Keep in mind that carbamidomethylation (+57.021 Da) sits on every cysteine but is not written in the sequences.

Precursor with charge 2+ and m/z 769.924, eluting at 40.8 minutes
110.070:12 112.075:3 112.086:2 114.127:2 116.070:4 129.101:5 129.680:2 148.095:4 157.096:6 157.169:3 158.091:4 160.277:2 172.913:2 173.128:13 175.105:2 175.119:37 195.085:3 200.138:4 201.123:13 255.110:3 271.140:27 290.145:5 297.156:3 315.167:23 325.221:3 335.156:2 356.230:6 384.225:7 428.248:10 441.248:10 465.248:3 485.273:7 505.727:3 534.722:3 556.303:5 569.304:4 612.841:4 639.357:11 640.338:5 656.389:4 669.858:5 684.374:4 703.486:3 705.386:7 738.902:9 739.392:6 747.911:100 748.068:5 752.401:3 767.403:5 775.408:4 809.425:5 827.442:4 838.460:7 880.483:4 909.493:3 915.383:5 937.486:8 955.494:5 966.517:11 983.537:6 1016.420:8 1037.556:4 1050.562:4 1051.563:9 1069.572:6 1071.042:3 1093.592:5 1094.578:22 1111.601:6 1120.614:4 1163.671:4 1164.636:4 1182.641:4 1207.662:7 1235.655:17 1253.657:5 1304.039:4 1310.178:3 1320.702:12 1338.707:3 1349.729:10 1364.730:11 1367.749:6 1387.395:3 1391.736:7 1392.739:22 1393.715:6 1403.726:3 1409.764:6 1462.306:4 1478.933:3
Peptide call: (+28.03)-TANLGAGAAQPLRDR
ID confidence: 0.90
Modifications: dimethylation on the N-terminus; Elemental formula: C64H111N23O21; Theoretical neutral mass: 1537.8325 Da; Share of listed intensity explained: 46%; Cleavages seen: 11 of 14; Protein: Apolipoprotein E (Apoe, P08226); Protein positions: 202-216; Protein's organism: Mus musculus; Precursor neutral mass: 1537.833 Da
Assigned peaks: imm. R-NH3 at 112.086; y(1)-NH3 at 158.091; a(2) at 173.128; y(1) at 175.119; b(2) at 201.123; internal-AAQ at 271.140; y(2) at 290.145; b(3)-H2O at 297.156; b(3) at 315.167; b(4) at 428.248; b(5) at 485.273; b(6) at 556.303; y(12)²⁺ at 612.841; y(5)-NH3 at 639.357; y(5) at 656.389; y(13)²⁺ at 669.858; b(8) at 684.374; y(14)²⁺ at 705.386; y(6)-NH3 at 767.403; y(7)-NH3 at 838.460; y(8)-NH3 at 909.493; y(9)-NH3 at 966.517; y(9) at 983.537; y(10)-NH3 at 1037.556; b(12) at 1093.592; y(11)-NH3 at 1094.578; y(11) at 1111.601; y(12)-NH3 at 1207.662; y(13)-H2O at 1320.702; y(13) at 1338.707; b(14) at 1364.730; y(14)-H2O at 1391.736; y(14)-NH3 at 1392.739; y(14) at 1409.764

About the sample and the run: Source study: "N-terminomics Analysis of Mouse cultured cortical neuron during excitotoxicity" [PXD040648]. Organism(s): Mus musculus. Sample conditions: strain: C57BL/6; material: primary cortical neurons (embryonic, 7 days in vitro); medium: neurobasal medium with B27; extract: N-terminal peptide enrichment (TAILS); fraction: fraction 2. Proteolytic enzyme: trypsin. Note that the data were acquired on LTQ Orbitrap with HCD fragmentation.